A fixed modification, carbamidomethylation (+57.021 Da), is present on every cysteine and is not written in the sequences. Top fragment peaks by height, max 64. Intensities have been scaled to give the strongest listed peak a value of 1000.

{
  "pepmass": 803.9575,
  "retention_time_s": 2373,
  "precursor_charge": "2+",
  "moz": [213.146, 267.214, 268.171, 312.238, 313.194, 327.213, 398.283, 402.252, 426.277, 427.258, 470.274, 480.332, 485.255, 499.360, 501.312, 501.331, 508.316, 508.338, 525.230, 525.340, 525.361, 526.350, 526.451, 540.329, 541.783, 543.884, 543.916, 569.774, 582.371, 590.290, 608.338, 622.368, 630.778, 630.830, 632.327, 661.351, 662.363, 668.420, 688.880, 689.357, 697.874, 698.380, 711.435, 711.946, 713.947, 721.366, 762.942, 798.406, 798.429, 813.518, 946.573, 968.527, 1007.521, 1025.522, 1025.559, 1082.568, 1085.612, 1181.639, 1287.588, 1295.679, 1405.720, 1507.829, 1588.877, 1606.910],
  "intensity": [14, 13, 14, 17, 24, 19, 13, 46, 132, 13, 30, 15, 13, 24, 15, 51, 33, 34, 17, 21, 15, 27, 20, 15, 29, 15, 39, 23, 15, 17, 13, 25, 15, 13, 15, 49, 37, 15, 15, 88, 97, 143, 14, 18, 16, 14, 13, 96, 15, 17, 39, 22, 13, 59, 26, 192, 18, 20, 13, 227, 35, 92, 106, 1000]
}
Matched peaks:
* 1606.91 = p
* 1295.68 = y13
* 1082.57 = y11
* 698.38 = y14(2+) M+1
* 426.28 = b4
* 697.87 = y14(2+)
* 798.41 = y7
* 1507.83 = y15
* 689.36 = y14-NH3(2+)
* 1025.52 = y10
* 661.35 = y6
* 402.25 = y4
* 946.57 = b10
* 508.32 = b5-NH3
* 541.78 = y11(2+)
* 622.37 = b7-NH3
* 968.53 = y9
* 525.34 = b5
* 1181.64 = y12
* 501.31 = y5
* 582.37 = b6
* 398.28 = a4
Putative peptide: VLVNVGGGIHCVGIGR (confidence 90%)
Formula: C69H119N23O19S
Monoisotopic mass: 1605.8773 Da
Precursor error: +14.4 ppm
Backbone bonds with an ion: 11 of 15
Neutral mass: 1605.900 Da
Order not shown by the fragments: G8-I9, G13-R16

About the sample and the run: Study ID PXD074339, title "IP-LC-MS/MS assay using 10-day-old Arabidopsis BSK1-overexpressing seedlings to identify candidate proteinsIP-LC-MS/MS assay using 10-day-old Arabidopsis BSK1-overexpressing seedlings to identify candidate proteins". The sample comes from Arabidopsis thaliana. Sample conditions: material: seedlings; time: 10 days; extract: anti-GFP immunoprecipitation. Protein digestion was performed with trypsin. Mass spectrometer timsTOF Pro, fragmentation CID.